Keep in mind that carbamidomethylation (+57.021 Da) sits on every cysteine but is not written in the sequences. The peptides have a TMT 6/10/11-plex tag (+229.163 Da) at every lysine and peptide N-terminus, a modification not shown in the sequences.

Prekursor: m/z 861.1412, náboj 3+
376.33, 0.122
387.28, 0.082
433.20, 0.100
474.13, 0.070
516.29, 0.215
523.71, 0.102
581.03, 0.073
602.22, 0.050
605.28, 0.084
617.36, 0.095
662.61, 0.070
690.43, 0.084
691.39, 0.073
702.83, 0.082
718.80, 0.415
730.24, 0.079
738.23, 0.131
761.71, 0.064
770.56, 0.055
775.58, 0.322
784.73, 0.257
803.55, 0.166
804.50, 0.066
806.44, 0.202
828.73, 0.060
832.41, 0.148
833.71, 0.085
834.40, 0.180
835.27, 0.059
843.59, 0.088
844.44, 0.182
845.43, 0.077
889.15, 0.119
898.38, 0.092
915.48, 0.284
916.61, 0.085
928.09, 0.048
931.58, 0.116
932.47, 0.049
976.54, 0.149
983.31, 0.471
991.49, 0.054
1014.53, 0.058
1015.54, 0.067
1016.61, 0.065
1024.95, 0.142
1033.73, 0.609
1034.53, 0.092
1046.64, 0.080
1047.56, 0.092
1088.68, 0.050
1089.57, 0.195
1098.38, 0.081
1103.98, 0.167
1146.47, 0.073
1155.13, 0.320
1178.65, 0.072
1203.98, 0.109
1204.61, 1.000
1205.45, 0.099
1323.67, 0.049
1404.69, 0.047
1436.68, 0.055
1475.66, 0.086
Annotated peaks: y3 = 387.28; y4 = 516.29; y5 = 617.36; b4 = 690.43; b11-H2O^2 = 775.58; b11^2 = 784.73; b5 = 803.55; b5 iso1 = 804.50; b12^2 = 834.40; y7 = 844.44; y7 iso1 = 845.43; y8-NH3 = 898.38; y8 = 915.48; y8 iso1 = 916.61; b6 = 931.58; b6 iso1 = 932.47; b15^2 = 983.31; y9 = 1014.53; b16^2 = 1033.73; b17^2 = 1098.38; b19^2 = 1204.61; b10 = 1404.69
Rank 1: LAYLLQQTDEYVANLTELVR (confidence 90%)
Modifications: only the fixed ones
Formula: C114[13C]4H190N27[15N]O36
Calculated monoisotopic mass: 2580.4002 Da
Intensity explained: 51%
Bonds covered: 11 of 19
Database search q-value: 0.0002
Source protein: SWI/SNF-related matrix-associated actin-dependent regulator of chromatin subfamily A member 4 (SMARCA4, P51532)
Neutral mass: 2580.402 Da
Residues whose order the peaks leave open: L1-L4, Q7-E10, N14-L15, L18-V19

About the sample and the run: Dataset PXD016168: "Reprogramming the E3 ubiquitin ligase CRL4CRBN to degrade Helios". Origin (species): Homo sapiens. The sample: run type: fraction series; strain: Jurkat; material: cells; health: T-cell acute lymphoblastic leukemia cell line; time: 4 hours; tmt channels: vehicle (DMSO) x3, ALV1 1 µM, ALV2 1 µM; fraction: 5. The proteins underwent trypsin digestion. Acquired on Orbitrap Fusion Lumos with CID. Fragment tolerance: 0.5 m/z.